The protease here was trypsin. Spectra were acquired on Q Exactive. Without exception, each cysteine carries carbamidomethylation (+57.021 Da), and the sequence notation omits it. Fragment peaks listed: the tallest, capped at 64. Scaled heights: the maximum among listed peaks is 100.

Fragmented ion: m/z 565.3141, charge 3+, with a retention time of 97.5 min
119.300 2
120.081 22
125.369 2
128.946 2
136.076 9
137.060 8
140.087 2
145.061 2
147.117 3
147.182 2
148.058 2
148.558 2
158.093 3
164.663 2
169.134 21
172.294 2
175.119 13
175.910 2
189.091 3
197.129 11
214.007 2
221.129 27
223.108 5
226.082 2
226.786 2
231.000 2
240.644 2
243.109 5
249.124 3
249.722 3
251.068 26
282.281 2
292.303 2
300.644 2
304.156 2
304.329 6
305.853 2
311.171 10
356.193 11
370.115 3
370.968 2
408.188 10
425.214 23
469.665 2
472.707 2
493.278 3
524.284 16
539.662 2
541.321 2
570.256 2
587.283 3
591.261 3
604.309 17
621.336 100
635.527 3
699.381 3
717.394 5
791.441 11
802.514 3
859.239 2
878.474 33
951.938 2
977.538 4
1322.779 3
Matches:
#1 TFLNQLVSGLPVSYR - 99%
Mods: none
Formula: C78H124N20O22
Mass error: +0.3 ppm
Share of listed intensity explained: 73%
Cleavages seen: 9 of 14
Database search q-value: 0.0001
Stretches of unproven order: T1-F2, L3-Q5, G9-L10, S13-Y14
Fragment annotation: 120.081 is immonium F, 136.076 is immonium Y, 145.061 is int(SG), 158.093 is y1-NH3, 169.134 is int(PV-CO), 175.119 is y1, 197.129 is int(PV), 221.129 is a2, 243.109 is int(NQ), 249.124 is b2, 311.171 is y5^2, 356.193 is int(LNQ), 408.188 is y3-NH3, 425.214 is y3, 524.284 is y4, 587.283 is b5-NH3, 604.309 is b5, 621.336 is y5, 699.381 is b6-H2O, 717.394 is b6, 791.441 is y7, 878.474 is y8, 977.538 is y9